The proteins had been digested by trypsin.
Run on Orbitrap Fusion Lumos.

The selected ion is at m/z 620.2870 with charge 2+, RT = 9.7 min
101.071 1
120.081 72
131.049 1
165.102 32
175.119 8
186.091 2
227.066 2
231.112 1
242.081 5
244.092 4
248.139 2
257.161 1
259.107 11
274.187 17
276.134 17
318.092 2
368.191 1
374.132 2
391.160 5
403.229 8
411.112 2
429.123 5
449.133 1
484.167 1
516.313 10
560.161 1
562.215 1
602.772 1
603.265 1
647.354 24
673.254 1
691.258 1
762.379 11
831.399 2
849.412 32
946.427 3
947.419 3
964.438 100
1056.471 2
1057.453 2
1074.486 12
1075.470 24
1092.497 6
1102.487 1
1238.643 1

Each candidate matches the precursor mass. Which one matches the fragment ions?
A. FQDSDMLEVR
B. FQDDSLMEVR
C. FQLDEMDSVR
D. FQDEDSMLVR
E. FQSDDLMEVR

A, namely FQDSDMLEVR. Matched b and y ions: 11 for A, 9 for B, 5 for C, 7 for D and 8 for E.

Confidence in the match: almost certain
Marked peaks: {"immonium Q": 101.071, "immonium F": 120.081, "y1": 175.119, "internal-QD": 244.092, "a2": 248.139, "y2-NH3": 257.161, "b2-NH3": 259.107, "y2": 274.187, "b2": 276.134, "internal-DSD": 318.092, "b3-NH3": 374.132, "b3": 391.160, "y3": 403.229, "internal-DSDM": 449.133, "y4": 516.313, "y5": 647.354, "y6": 762.379, "y7-H2O": 831.399, "y7": 849.412, "y8-H2O": 946.427, "y8-NH3": 947.419, "y8": 964.438, "y9-H2O": 1074.486, "y9-NH3": 1075.470, "y9": 1092.497}